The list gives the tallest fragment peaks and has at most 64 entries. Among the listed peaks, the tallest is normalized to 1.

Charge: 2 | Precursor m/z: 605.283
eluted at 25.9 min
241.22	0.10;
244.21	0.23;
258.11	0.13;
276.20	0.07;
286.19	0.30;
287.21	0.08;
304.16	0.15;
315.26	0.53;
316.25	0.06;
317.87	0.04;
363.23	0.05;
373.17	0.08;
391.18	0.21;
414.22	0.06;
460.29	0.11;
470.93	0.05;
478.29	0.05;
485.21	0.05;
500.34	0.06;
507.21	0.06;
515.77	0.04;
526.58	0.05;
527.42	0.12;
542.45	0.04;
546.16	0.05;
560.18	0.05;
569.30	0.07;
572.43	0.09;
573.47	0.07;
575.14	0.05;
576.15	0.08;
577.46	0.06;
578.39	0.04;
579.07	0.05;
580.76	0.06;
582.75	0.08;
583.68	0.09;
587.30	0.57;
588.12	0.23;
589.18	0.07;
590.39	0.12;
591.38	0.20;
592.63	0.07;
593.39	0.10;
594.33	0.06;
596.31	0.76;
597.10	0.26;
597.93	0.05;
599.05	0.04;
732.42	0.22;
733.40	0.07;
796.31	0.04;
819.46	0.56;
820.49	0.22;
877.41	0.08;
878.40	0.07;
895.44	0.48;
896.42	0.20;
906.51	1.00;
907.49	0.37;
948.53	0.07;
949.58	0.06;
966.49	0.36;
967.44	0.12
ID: (+42.01)-NFSSC(+57.02)SAVAPK (0.80)
Precursor neutral mass: 1208.551 Da
Assigned peaks: y2 244.21, y3 315.26, y4 414.22, y6 572.43, y7 732.42, y8 819.46, y9 906.51, y10++ 527.42, b2 304.16, b3 391.18, b4 478.29, b7 796.31, b8 895.44, b9 966.49, b2-H2O 286.19, b3-H2O 373.17, b4-H2O 460.29, b8-H2O 877.41, b9-H2O 948.53, a2 276.20, a3 363.23, precursor-H2O++ 596.31, y7 isotope 733.40, y8 isotope 820.49, b8 isotope 896.42, y9 isotope 907.49, b9 isotope 967.44

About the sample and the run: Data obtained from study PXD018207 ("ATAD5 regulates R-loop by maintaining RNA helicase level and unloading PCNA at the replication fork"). The biological material was derived from Homo sapiens. Recorded for this sample: strain: HEK293T; material: nuclear extract; extract: Strep-Tactin pull-down. Cleavage enzyme: trypsin. Fragmentation: CID; instrument: Orbitrap Fusion Lumos. Expect fragment mass errors of up to 0.5 m/z.